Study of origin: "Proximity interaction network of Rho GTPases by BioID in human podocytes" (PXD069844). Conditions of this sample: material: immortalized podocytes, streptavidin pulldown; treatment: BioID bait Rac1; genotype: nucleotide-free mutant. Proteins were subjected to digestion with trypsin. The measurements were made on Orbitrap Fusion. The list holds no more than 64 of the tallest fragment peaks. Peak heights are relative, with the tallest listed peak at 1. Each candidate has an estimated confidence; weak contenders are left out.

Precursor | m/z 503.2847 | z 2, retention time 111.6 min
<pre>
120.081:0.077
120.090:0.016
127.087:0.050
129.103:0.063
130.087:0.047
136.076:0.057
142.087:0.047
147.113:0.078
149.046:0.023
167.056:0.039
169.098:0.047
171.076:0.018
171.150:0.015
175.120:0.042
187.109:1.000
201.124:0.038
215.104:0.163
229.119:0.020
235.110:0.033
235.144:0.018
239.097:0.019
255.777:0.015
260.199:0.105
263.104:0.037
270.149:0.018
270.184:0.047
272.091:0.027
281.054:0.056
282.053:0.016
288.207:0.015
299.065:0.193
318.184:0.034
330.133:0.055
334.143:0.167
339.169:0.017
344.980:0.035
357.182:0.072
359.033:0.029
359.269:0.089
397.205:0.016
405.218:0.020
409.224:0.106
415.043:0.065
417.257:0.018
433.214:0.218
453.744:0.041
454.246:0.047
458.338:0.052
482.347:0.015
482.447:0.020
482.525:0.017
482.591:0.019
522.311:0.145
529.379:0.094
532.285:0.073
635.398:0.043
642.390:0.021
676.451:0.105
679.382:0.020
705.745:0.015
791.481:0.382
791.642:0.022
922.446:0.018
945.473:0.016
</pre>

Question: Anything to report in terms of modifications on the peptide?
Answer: Modifications to report: none.

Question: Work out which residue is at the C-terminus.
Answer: That is lysine (K).

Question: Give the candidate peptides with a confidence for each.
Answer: DVDFAVVLK
Estimated probability: 0.99

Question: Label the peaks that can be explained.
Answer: 147.113 = y1; 260.199 = y2; 359.269 = y3; 458.338 = y4; 529.379 = y5; 676.451 = y6; 791.481 = y7; 215.104 = b2; 330.133 = b3; 129.103 = y1-H2O; 130.087 = y1-NH3; 187.109 = a2; 235.110 = internal DF-CO; 263.104 = internal DF; 270.184 = internal AVV; 318.184 = internal FAV; 334.143 = internal DFA; 417.257 = internal FAVV; 433.214 = internal VDFA; 120.081 = F immonium

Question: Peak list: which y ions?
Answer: y1, y2, y3, y4, y5, y6 and y7.

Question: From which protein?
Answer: Rhophilin-2 (RHPN2, Q8IUC4), residues 122 to 130.

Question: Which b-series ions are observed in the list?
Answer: b2 and b3.

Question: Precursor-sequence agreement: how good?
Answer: Theoretical m/z = 503.2844, thus error = +0.6 ppm.